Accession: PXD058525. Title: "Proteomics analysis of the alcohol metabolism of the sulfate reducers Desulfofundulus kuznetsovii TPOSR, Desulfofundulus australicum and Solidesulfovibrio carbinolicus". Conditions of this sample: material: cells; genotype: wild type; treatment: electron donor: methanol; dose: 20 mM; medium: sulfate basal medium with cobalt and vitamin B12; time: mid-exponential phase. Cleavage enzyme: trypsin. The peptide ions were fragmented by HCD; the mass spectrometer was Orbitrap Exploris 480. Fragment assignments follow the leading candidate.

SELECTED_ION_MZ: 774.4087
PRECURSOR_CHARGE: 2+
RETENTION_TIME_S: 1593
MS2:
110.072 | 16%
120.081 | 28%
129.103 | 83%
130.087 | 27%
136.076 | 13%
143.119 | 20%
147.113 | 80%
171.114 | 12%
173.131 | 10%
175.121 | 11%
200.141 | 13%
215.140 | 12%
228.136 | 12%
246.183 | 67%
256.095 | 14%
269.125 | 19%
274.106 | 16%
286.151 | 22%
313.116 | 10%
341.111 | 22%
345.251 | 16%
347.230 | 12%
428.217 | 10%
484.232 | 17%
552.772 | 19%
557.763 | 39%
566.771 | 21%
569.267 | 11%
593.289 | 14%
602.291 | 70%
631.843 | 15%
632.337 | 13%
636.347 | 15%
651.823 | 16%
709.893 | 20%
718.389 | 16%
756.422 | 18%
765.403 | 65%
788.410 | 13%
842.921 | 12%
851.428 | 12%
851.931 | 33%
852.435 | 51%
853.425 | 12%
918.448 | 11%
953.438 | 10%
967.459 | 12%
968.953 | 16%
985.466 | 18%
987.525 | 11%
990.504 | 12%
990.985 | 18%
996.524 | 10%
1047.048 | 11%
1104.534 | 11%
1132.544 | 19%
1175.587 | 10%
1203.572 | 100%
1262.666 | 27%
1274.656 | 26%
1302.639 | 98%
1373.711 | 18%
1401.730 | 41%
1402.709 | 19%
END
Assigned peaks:
ion	m/z
y1 +K	147.11
y2 +V	246.18
y3 +V	345.25
y12	1262.67
y12^2	631.84
y13^2 +R	709.89
b2 +ER	286.15
b5 +PGE	569.27
b9	985.47
b10 +F	1132.54
b10^2	566.77
b11 +A	1203.57
b11^2	602.29
b12 +V	1302.64
b12^2	651.82
y1-H2O	129.10
y1-NH3	130.09
y13-NH3	1401.73
b2-NH3	269.13
b9-H2O	967.46
b9-H2O^2	484.23
b10-H2O^2	557.76
b11-H2O^2	593.29
a10	1104.53
prec-H2O^2	765.40
int. AV-CO	143.12
int. AV	171.11
Imm-F	120.08
Candidates, best first:
- ERPGEELSSFAVVK | 0.99
Mods: none; Molecular formula: C68H110N18O23; Theoretical neutral mass: 1546.7991 Da; Matched intensity: 64%; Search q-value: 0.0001; Protein: Hydrophobe/amphiphile efflux-1 family RND transporter (C3Y92_13040, A0A4P6HPS4); Neutral mass: 1546.803 Da; Residues whose order the peaks leave open: P3-E5, E6-S9